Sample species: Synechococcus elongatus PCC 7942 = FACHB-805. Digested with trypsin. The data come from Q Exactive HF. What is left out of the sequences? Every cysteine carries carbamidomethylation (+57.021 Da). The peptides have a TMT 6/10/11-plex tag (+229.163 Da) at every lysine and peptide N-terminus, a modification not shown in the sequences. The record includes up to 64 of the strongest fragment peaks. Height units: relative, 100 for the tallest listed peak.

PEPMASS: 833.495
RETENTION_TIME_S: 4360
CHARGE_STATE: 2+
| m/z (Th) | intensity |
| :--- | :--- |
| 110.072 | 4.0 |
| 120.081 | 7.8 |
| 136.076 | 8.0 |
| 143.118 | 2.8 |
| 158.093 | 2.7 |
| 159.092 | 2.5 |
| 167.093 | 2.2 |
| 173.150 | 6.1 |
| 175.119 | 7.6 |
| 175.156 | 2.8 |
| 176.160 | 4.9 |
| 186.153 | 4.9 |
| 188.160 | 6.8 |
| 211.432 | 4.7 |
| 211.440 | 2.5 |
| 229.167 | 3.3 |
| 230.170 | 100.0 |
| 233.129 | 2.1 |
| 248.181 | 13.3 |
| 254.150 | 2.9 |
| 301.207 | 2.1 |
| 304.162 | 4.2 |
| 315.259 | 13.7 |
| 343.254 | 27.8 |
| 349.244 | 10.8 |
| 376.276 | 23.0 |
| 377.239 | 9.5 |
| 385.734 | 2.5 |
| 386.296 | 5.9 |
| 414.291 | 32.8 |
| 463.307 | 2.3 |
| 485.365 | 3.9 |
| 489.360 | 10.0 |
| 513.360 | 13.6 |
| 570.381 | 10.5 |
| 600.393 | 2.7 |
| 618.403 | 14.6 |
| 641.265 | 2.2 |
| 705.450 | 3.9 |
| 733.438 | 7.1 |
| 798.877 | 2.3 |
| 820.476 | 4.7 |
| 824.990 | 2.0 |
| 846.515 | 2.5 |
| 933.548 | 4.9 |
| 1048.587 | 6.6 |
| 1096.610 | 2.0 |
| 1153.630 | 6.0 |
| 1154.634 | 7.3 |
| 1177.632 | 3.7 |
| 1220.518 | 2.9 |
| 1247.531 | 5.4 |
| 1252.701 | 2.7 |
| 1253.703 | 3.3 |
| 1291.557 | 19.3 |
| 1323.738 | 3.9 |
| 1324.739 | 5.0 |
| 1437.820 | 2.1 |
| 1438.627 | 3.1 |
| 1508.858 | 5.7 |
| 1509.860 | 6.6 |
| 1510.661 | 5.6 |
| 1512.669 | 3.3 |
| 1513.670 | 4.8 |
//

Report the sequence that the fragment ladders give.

With a charge of 2+, the precursor at m/z 833.495 amounts to 1664.975 Da as a neutral molecule.

y series, C-terminal residue first, counted from water plus a proton (19.018):
y1 376.276: +357.258 = K(+229.16)
y2 489.360: +113.084 = L/I
y3 618.403: +129.043 = E
y5 846.515: +228.112 = a gap, perhaps D + L/I, or E + V, or M + P
y7 1096.610: +250.095 = a gap, perhaps S + Y
y8 1153.630: +57.020 = G
y9 1252.701: +99.071 = V
y10 1323.738: +71.037 = A
How far from the last y ion to MH+? 342.24 = L/I with the terminal +229.16

b series from the N-terminal end, starting value H+ (1.007):
b1 343.254: +342.247 = L/I with the terminal +229.16
b2 414.291: +71.037 = A
b3 513.360: +99.069 = V
b4 570.381: +57.021 = G
b5 733.438: +163.057 = Y
b6 820.476: +87.038 = S
b8 1048.587: +228.111 = a gap, perhaps D + L/I, or E + V, or M + P
b9 1177.632: +129.045 = E
What is left from the last b ion to MH+ less water: 470.34 = a gap, perhaps K(+229.16) + L/I

Together the steps give LAVGYS[gap 228.111]ELK, with each open stretch written as its mass. Leu and Ile weigh the same, so both are written L.

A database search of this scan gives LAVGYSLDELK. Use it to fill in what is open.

LD accounts for the 228.111 gap (calc. 228.111).
Total: 1664.975 Da calculated, 1664.975 Da from the precursor.

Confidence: confident, 99%
Annotated peaks: Imm-Y at 136.076 | whole tag at 230.170 | a1 at 315.259 | b1 at 343.254 | y1 at 376.276 | a2 at 386.296 | b2 at 414.291 | a3 at 485.365 | y2 at 489.360 | b3 at 513.360 | b4 at 570.381 | y3-H2O at 600.393 | y3 at 618.403 | a5 at 705.450 | b5 at 733.438 | b6 at 820.476 | y5 at 846.515 | b8 at 1048.587 | y7 at 1096.610 | y8 at 1153.630 | y8 iso1 at 1154.634 | b9 at 1177.632 | y9 at 1252.701 | y9 iso1 at 1253.703 | y10 at 1323.738 | y10 iso1 at 1324.739